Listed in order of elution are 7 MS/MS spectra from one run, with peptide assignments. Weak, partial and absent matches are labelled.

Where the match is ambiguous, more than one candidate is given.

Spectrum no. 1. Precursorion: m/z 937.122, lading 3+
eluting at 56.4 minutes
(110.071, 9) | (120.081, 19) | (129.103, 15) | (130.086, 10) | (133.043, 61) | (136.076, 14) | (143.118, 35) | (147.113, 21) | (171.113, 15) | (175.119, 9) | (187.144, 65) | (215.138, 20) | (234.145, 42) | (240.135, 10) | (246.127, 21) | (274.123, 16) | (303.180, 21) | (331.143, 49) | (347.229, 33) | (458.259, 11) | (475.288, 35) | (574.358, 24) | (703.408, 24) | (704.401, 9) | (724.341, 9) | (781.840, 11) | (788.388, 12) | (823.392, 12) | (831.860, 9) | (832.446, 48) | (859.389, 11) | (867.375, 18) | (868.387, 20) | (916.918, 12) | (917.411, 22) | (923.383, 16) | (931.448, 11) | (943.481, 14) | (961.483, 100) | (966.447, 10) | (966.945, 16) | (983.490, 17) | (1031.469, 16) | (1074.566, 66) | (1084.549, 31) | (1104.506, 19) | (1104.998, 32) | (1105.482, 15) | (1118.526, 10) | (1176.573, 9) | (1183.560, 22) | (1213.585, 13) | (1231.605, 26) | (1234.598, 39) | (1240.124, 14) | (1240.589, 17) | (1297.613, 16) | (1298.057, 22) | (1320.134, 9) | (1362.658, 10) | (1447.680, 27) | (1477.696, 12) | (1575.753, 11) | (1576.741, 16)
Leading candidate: GLC[Carbamidomethyl]LTTTHVTFTDQC[Carbamidomethyl]LEEEVQLSK - confident, 99%
Chemical formula: C119H193N31O43S2 | Calculated mass: 2808.3310 Da | Precursor neutral mass: 2808.344 Da
Peaks accounted for:
(110.071, 9) <immonium H> | (120.081, 19) <immonium F> | (129.103, 15) <y1-H2O> | (130.086, 10) <y1-NH3> | (133.043, 61) <immonium C(cam)> | (136.076, 14) <unassigned> | (143.118, 35) <a2> | (147.113, 21) <y1> | (171.113, 15) <b2> | (175.119, 9) <unassigned> | (187.144, 65) <LT-CO internal> | (215.138, 20) <LT internal> | (234.145, 42) <y2> | (240.135, 10) <unassigned> | (246.127, 21) <LC[Carbamidomethyl]-CO internal> | (274.123, 16) <LC[Carbamidomethyl] internal> | (303.180, 21) <unassigned> | (331.143, 49) <b3> | (347.229, 33) <y3> | (458.259, 11) <y4-NH3> | (475.288, 35) <y4> | (574.358, 24) <y5> | (703.408, 24) <y6> | (704.401, 9) <unassigned> | (724.341, 9) <b13++> | (781.840, 11) <unassigned> | (788.388, 12) <b14++> | (823.392, 12) <unassigned> | (831.860, 9) <unassigned> | (832.446, 48) <y7> | (859.389, 11) <b15-H2O++> | (867.375, 18) <unassigned> | (868.387, 20) <b15++> | (916.918, 12) <unassigned> | (917.411, 22) <unassigned> | (923.383, 16) <unassigned> | (931.448, 11) <p-NH3+++> | (943.481, 14) <y8-H2O> | (961.483, 100) <y8> | (966.447, 10) <unassigned> | (966.945, 16) <unassigned> | (983.490, 17) <b9> | (1031.469, 16) <unassigned> | (1074.566, 66) <y9> | (1084.549, 31) <b10> | (1104.506, 19) <unassigned> | (1104.998, 32) <unassigned> | (1105.482, 15) <unassigned> | (1118.526, 10) <unassigned> | (1176.573, 9) <unassigned> | (1183.560, 22) <y20++> | (1213.585, 13) <b11-H2O> | (1231.605, 26) <b11> | (1234.598, 39) <y10> | (1240.124, 14) <y21++> | (1240.589, 17) <unassigned> | (1297.613, 16) <unassigned> | (1298.057, 22) <unassigned> | (1320.134, 9) <y22++> | (1362.658, 10) <y11> | (1447.680, 27) <b13> | (1477.696, 12) <y12> | (1575.753, 11) <b14> | (1576.741, 16) <unassigned>

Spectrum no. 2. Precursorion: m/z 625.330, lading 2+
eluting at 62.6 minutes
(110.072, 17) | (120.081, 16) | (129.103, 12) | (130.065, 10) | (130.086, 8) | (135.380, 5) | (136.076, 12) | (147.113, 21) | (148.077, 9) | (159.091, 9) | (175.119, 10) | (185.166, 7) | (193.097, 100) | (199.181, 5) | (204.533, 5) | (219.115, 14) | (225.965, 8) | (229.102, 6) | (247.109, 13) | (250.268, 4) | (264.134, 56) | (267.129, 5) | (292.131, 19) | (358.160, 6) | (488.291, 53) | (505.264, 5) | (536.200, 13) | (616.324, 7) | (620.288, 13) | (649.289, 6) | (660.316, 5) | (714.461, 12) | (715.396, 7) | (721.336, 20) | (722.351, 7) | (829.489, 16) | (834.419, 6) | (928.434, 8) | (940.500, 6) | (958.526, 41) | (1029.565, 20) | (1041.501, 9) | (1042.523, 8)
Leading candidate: [Carbamidomethyl]-YAEDLLPMLK - probable, 85%
Chemical formula: C57H92N12O17S | Calculated mass: 1248.6424 Da | Precursor neutral mass: 1248.645 Da
Peaks accounted for:
(110.072, 17) <unassigned> | (120.081, 16) <unassigned> | (129.103, 12) <y1-H2O> | (130.065, 10) <unassigned> | (130.086, 8) <y1-NH3> | (135.380, 5) <unassigned> | (136.076, 12) <immonium Y> | (147.113, 21) <y1> | (148.077, 9) <unassigned> | (159.091, 9) <unassigned> | (175.119, 10) <unassigned> | (185.166, 7) <unassigned> | (193.097, 100) <a1> | (199.181, 5) <unassigned> | (204.533, 5) <unassigned> | (219.115, 14) <unassigned> | (225.965, 8) <unassigned> | (229.102, 6) <PM internal> | (247.109, 13) <unassigned> | (250.268, 4) <unassigned> | (264.134, 56) <a2> | (267.129, 5) <unassigned> | (292.131, 19) <b2> | (358.160, 6) <EDL internal> | (488.291, 53) <y4> | (505.264, 5) <unassigned> | (536.200, 13) <b4> | (616.324, 7) <p-H2O++> | (620.288, 13) <unassigned> | (649.289, 6) <b5> | (660.316, 5) <unassigned> | (714.461, 12) <y6> | (715.396, 7) <unassigned> | (721.336, 20) <unassigned> | (722.351, 7) <unassigned> | (829.489, 16) <y7> | (834.419, 6) <unassigned> | (928.434, 8) <unassigned> | (940.500, 6) <unassigned> | (958.526, 41) <y8> | (1029.565, 20) <y9> | (1041.501, 9) <unassigned> | (1042.523, 8) <unassigned>

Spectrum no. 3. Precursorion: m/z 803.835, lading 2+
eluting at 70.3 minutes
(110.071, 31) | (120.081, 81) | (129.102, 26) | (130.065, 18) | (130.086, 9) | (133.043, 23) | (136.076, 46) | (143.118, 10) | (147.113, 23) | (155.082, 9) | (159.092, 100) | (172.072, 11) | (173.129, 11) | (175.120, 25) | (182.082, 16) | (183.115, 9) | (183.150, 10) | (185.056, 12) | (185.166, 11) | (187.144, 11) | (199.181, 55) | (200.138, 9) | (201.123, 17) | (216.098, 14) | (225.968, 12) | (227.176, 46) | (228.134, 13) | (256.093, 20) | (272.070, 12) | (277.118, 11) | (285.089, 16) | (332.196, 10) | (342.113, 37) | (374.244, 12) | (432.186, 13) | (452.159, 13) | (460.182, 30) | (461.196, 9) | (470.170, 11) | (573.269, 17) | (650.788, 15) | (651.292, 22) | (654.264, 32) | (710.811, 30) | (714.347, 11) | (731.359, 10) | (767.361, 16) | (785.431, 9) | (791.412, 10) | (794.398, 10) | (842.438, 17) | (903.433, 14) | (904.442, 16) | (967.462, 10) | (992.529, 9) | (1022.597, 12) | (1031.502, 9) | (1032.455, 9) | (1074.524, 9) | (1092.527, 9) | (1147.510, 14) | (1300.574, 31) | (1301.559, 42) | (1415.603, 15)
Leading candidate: DSAWIWNTYQC[Carbamidomethyl]Y - probable, 90%
Chemical formula: C74H95N17O22S | Calculated mass: 1605.6558 Da | Precursor neutral mass: 1605.655 Da
Peaks accounted for:
(110.071, 31) <unassigned> | (120.081, 81) <unassigned> | (129.102, 26) <unassigned> | (130.065, 18) <unassigned> | (130.086, 9) <unassigned> | (133.043, 23) <immonium C(cam)> | (136.076, 46) <immonium Y> | (143.118, 10) <unassigned> | (147.113, 23) <unassigned> | (155.082, 9) <unassigned> | (159.092, 100) <immonium W> | (172.072, 11) <unassigned> | (173.129, 11) <unassigned> | (175.120, 25) <unassigned> | (182.082, 16) <y1> | (183.115, 9) <unassigned> | (183.150, 10) <unassigned> | (185.056, 12) <b2-H2O> | (185.166, 11) <unassigned> | (187.144, 11) <unassigned> | (199.181, 55) <unassigned> | (200.138, 9) <unassigned> | (201.123, 17) <unassigned> | (216.098, 14) <unassigned> | (225.968, 12) <unassigned> | (227.176, 46) <unassigned> | (228.134, 13) <unassigned> | (256.093, 20) <b3-H2O> | (272.070, 12) <unassigned> | (277.118, 11) <unassigned> | (285.089, 16) <unassigned> | (332.196, 10) <unassigned> | (342.113, 37) <y2> | (374.244, 12) <unassigned> | (432.186, 13) <a4> | (452.159, 13) <y3-H2O> | (460.182, 30) <b4> | (461.196, 9) <unassigned> | (470.170, 11) <y3> | (573.269, 17) <b5> | (650.788, 15) <unassigned> | (651.292, 22) <unassigned> | (654.264, 32) <unassigned> | (710.811, 30) <unassigned> | (714.347, 11) <unassigned> | (731.359, 10) <unassigned> | (767.361, 16) <unassigned> | (785.431, 9) <unassigned> | (791.412, 10) <unassigned> | (794.398, 10) <unassigned> | (842.438, 17) <unassigned> | (903.433, 14) <unassigned> | (904.442, 16) <unassigned> | (967.462, 10) <unassigned> | (992.529, 9) <unassigned> | (1022.597, 12) <unassigned> | (1031.502, 9) <unassigned> | (1032.455, 9) <unassigned> | (1074.524, 9) <unassigned> | (1092.527, 9) <unassigned> | (1147.510, 14) <unassigned> | (1300.574, 31) <unassigned> | (1301.559, 42) <unassigned> | (1415.603, 15) <unassigned>

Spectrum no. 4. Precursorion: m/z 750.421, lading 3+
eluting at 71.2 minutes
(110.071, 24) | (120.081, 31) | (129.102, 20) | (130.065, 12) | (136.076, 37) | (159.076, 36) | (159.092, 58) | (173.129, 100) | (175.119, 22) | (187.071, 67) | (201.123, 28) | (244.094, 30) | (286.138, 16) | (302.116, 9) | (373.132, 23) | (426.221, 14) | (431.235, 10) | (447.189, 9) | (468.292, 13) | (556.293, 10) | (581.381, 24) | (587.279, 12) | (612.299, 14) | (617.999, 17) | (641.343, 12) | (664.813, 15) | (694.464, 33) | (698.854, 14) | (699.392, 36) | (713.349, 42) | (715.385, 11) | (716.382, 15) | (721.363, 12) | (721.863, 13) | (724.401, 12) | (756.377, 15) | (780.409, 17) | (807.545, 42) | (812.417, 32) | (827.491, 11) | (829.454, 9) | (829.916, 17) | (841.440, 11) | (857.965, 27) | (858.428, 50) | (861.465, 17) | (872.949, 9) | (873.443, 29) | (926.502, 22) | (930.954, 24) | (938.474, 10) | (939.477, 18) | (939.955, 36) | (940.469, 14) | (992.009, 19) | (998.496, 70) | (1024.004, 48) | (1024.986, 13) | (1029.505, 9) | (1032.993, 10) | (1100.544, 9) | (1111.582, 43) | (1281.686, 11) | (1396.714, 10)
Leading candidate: VPDFQLTNNANNLLIIAHIK isolated at M+1 - probable, 90%
Chemical formula: C102H166N28O29 | Calculated mass: 2247.2376 Da | Precursor neutral mass: 2248.241 Da (M+1 peak)
Peaks accounted for:
(110.071, 24) <immonium H> | (120.081, 31) <immonium F> | (129.102, 20) <y1-H2O> | (130.065, 12) <unassigned> | (136.076, 37) <unassigned> | (159.076, 36) <unassigned> | (159.092, 58) <unassigned> | (173.129, 100) <unassigned> | (175.119, 22) <unassigned> | (187.071, 67) <unassigned> | (201.123, 28) <unassigned> | (244.094, 30) <unassigned> | (286.138, 16) <unassigned> | (302.116, 9) <unassigned> | (373.132, 23) <unassigned> | (426.221, 14) <unassigned> | (431.235, 10) <unassigned> | (447.189, 9) <unassigned> | (468.292, 13) <y4> | (556.293, 10) <unassigned> | (581.381, 24) <y5> | (587.279, 12) <b5> | (612.299, 14) <unassigned> | (617.999, 17) <unassigned> | (641.343, 12) <unassigned> | (664.813, 15) <unassigned> | (694.464, 33) <y6> | (698.854, 14) <unassigned> | (699.392, 36) <unassigned> | (713.349, 42) <unassigned> | (715.385, 11) <unassigned> | (716.382, 15) <unassigned> | (721.363, 12) <unassigned> | (721.863, 13) <unassigned> | (724.401, 12) <unassigned> | (756.377, 15) <unassigned> | (780.409, 17) <unassigned> | (807.545, 42) <y7> | (812.417, 32) <unassigned> | (827.491, 11) <unassigned> | (829.454, 9) <unassigned> | (829.916, 17) <unassigned> | (841.440, 11) <unassigned> | (857.965, 27) <unassigned> | (858.428, 50) <unassigned> | (861.465, 17) <unassigned> | (872.949, 9) <unassigned> | (873.443, 29) <unassigned> | (926.502, 22) <unassigned> | (930.954, 24) <unassigned> | (938.474, 10) <unassigned> | (939.477, 18) <unassigned> | (939.955, 36) <unassigned> | (940.469, 14) <unassigned> | (992.009, 19) <unassigned> | (998.496, 70) <unassigned> | (1024.004, 48) <unassigned> | (1024.986, 13) <unassigned> | (1029.505, 9) <b9> | (1032.993, 10) <unassigned> | (1100.544, 9) <b10> | (1111.582, 43) <unassigned> | (1281.686, 11) <unassigned> | (1396.714, 10) <unassigned>

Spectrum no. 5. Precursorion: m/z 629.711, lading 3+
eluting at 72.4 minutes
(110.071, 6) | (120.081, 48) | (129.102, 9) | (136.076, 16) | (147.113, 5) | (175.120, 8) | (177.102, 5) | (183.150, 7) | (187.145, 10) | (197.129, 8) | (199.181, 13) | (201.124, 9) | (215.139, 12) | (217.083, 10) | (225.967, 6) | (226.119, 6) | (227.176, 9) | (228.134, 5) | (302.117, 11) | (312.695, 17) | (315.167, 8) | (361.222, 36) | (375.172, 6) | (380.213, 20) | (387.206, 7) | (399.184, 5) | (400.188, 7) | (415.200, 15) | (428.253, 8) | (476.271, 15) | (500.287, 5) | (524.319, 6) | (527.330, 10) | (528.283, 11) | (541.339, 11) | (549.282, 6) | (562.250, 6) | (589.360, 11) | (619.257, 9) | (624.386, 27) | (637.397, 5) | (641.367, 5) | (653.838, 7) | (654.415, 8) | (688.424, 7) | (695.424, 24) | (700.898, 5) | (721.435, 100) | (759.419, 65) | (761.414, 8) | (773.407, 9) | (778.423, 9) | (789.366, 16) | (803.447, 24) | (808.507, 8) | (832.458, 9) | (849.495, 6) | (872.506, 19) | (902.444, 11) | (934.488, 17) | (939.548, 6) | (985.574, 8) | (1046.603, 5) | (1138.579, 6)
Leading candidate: LLSNLLIN[Deamidated]GVQPPPLAAR - probable, 85%; LLSNLLINGVQPPPLAAR isolated at M+1 - unlikely, 10%
Chemical formula: C86H147N23O24 | Calculated mass: 1886.0989 Da | Precursor neutral mass: 1886.111 Da
Peaks accounted for for the leading candidate:
(110.071, 6) <unassigned> | (120.081, 48) <unassigned> | (129.102, 9) <unassigned> | (136.076, 16) <unassigned> | (147.113, 5) <unassigned> | (175.120, 8) <y1> | (177.102, 5) <unassigned> | (183.150, 7) <unassigned> | (187.145, 10) <unassigned> | (197.129, 8) <unassigned> | (199.181, 13) <a2> | (201.124, 9) <unassigned> | (215.139, 12) <unassigned> | (217.083, 10) <unassigned> | (225.967, 6) <unassigned> | (226.119, 6) <unassigned> | (227.176, 9) <b2> | (228.134, 5) <unassigned> | (302.117, 11) <unassigned> | (312.695, 17) <y6++> | (315.167, 8) <LSN internal> | (361.222, 36) <y7++> | (375.172, 6) <unassigned> | (380.213, 20) <unassigned> | (387.206, 7) <unassigned> | (399.184, 5) <unassigned> | (400.188, 7) <unassigned> | (415.200, 15) <unassigned> | (428.253, 8) <b4> | (476.271, 15) <unassigned> | (500.287, 5) <unassigned> | (524.319, 6) <unassigned> | (527.330, 10) <y5> | (528.283, 11) <unassigned> | (541.339, 11) <b5> | (549.282, 6) <unassigned> | (562.250, 6) <unassigned> | (589.360, 11) <unassigned> | (619.257, 9) <unassigned> | (624.386, 27) <y6> | (637.397, 5) <b6-NH3> | (641.367, 5) <unassigned> | (653.838, 7) <unassigned> | (654.415, 8) <b6> | (688.424, 7) <unassigned> | (695.424, 24) <unassigned> | (700.898, 5) <unassigned> | (721.435, 100) <y7> | (759.419, 65) <unassigned> | (761.414, 8) <unassigned> | (773.407, 9) <unassigned> | (778.423, 9) <unassigned> | (789.366, 16) <unassigned> | (803.447, 24) <unassigned> | (808.507, 8) <unassigned> | (832.458, 9) <y8-NH3> | (849.495, 6) <y8> | (872.506, 19) <unassigned> | (902.444, 11) <unassigned> | (934.488, 17) <unassigned> | (939.548, 6) <b9> | (985.574, 8) <unassigned> | (1046.603, 5) <unassigned> | (1138.579, 6) <unassigned>

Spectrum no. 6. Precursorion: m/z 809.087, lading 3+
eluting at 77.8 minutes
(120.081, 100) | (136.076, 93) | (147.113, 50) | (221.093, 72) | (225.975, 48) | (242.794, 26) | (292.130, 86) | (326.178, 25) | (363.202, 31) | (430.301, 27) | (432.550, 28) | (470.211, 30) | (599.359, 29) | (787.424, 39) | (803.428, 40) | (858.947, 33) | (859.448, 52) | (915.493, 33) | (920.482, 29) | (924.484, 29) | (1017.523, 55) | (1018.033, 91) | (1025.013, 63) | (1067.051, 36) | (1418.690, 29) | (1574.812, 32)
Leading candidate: YGAVGFITVVAQHLNVADVYC[Carbamidomethyl]K isolated at M+1 - probable, 90%
Chemical formula: C111H170N28O31S | Calculated mass: 2423.2308 Da | Precursor neutral mass: 2424.239 Da (M+1 peak)
Peaks accounted for:
(120.081, 100) <immonium F> | (136.076, 93) <immonium Y> | (147.113, 50) <y1> | (221.093, 72) <b2> | (225.975, 48) <unassigned> | (242.794, 26) <unassigned> | (292.130, 86) <b3> | (326.178, 25) <unassigned> | (363.202, 31) <unassigned> | (430.301, 27) <unassigned> | (432.550, 28) <unassigned> | (470.211, 30) <y3> | (599.359, 29) <unassigned> | (787.424, 39) <unassigned> | (803.428, 40) <unassigned> | (858.947, 33) <y15++> | (859.448, 52) <y15++ isotope> | (915.493, 33) <y16++> | (920.482, 29) <unassigned> | (924.484, 29) <unassigned> | (1017.523, 55) <y18++> | (1018.033, 91) <y18++ isotope> | (1025.013, 63) <unassigned> | (1067.051, 36) <y19++> | (1418.690, 29) <unassigned> | (1574.812, 32) <unassigned>

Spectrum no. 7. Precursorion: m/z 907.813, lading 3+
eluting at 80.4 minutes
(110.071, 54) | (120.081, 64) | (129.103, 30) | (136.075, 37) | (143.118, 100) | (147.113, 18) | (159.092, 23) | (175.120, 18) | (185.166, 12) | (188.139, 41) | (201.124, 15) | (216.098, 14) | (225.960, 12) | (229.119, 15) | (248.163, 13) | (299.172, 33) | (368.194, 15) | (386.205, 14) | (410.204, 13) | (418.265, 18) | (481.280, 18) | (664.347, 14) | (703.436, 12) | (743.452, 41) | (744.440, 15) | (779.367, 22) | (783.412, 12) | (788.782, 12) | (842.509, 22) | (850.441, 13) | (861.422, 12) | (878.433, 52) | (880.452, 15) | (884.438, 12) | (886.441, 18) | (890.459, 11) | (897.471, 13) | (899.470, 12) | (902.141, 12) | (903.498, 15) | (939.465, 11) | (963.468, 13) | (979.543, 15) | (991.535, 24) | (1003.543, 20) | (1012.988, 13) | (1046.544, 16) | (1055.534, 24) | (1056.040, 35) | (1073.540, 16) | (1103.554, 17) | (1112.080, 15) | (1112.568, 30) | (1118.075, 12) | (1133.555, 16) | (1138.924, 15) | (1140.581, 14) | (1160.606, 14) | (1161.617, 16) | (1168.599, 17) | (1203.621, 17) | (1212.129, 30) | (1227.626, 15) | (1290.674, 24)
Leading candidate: [Carbamidomethyl]-LQSLLSQQFTDLESAYHSVVGLTK - possible, 60%
Precursor neutral mass: 2720.417 Da
Peaks accounted for:
(110.071, 54) <immonium H> | (120.081, 64) <immonium F> | (129.103, 30) <y1-H2O> | (136.075, 37) <immonium Y> | (143.118, 100) <a1> | (147.113, 18) <y1> | (159.092, 23) <unassigned> | (175.120, 18) <unassigned> | (185.166, 12) <unassigned> | (188.139, 41) <unassigned> | (201.124, 15) <y4-NH3++> | (216.098, 14) <QS internal> | (225.960, 12) <unassigned> | (229.119, 15) <DL internal> | (248.163, 13) <y2> | (299.172, 33) <b2> | (368.194, 15) <b3-H2O> | (386.205, 14) <b3> | (410.204, 13) <unassigned> | (418.265, 18) <y4> | (481.280, 18) <b4-H2O> | (664.347, 14) <unassigned> | (703.436, 12) <y7> | (743.452, 41) <unassigned> | (744.440, 15) <unassigned> | (779.367, 22) <unassigned> | (783.412, 12) <unassigned> | (788.782, 12) <unassigned> | (842.509, 22) <unassigned> | (850.441, 13) <unassigned> | (861.422, 12) <unassigned> | (878.433, 52) <unassigned> | (880.452, 15) <unassigned> | (884.438, 12) <unassigned> | (886.441, 18) <unassigned> | (890.459, 11) <unassigned> | (897.471, 13) <unassigned> | (899.470, 12) <unassigned> | (902.141, 12) <p-NH3+++> | (903.498, 15) <unassigned> | (939.465, 11) <y17-NH3++> | (963.468, 13) <unassigned> | (979.543, 15) <unassigned> | (991.535, 24) <unassigned> | (1003.543, 20) <y9> | (1012.988, 13) <unassigned> | (1046.544, 16) <unassigned> | (1055.534, 24) <y19++> | (1056.040, 35) <y19++ isotope> | (1073.540, 16) <unassigned> | (1103.554, 17) <y20-NH3++> | (1112.080, 15) <y20++> | (1112.568, 30) <unassigned> | (1118.075, 12) <unassigned> | (1133.555, 16) <unassigned> | (1138.924, 15) <unassigned> | (1140.581, 14) <unassigned> | (1160.606, 14) <unassigned> | (1161.617, 16) <y11> | (1168.599, 17) <y21++> | (1203.621, 17) <b10> | (1212.129, 30) <y22++> | (1227.626, 15) <unassigned> | (1290.674, 24) <y12>

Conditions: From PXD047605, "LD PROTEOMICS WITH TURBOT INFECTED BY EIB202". Species sampled: Scophthalmus maximus. Recorded for this sample: material: liver lipid droplets; time: 48 hours post-injection; treatment: PBS injection (control). Enzyme: trypsin. Acquisition: HCD on Q Exactive HF.